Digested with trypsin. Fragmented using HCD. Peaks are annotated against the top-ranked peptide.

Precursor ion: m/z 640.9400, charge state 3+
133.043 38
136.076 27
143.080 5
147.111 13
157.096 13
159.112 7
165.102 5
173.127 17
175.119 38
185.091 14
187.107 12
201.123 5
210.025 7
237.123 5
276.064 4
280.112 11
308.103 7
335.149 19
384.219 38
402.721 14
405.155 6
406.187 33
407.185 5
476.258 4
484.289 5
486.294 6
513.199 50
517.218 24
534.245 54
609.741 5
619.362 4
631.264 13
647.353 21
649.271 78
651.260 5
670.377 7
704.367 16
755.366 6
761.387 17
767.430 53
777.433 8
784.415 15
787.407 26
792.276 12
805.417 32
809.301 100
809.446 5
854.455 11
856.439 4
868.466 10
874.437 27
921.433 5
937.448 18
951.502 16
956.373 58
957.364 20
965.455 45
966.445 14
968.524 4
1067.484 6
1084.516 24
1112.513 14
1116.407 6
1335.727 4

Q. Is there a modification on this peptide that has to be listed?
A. Affirmative: carbamidomethylation on C8, carbamidomethylation on C10 and carbamidomethylation on C14.

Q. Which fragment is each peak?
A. 175.119 = y1, 335.149 = y2, 406.187 = y3, 534.245 = y4, 649.271 = y5, 809.301 = y6, 405.155 = y6²⁺, 956.373 = y7, 1116.407 = y8, 484.289 = b4, 647.353 = b5, 704.367 = b6, 805.417 = b7, 965.455 = b8, 1112.513 = b9, 517.218 = y4-NH3, 631.264 = y5-H2O, 792.276 = y6-NH3, 787.407 = b7-H2O, 201.123 = a2, 276.064 = C(cam)D internal, 476.258 = RVYG internal, 133.043 = Imm-C(cam), 136.076 = Imm-Y

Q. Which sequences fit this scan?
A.
#1 LDRVYGTC(cam)FC(cam)DQAC(cam)R, 90%

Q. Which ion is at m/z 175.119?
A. Assignment for m/z 175.119: y1, i.e. the last residue (R), charge 1+.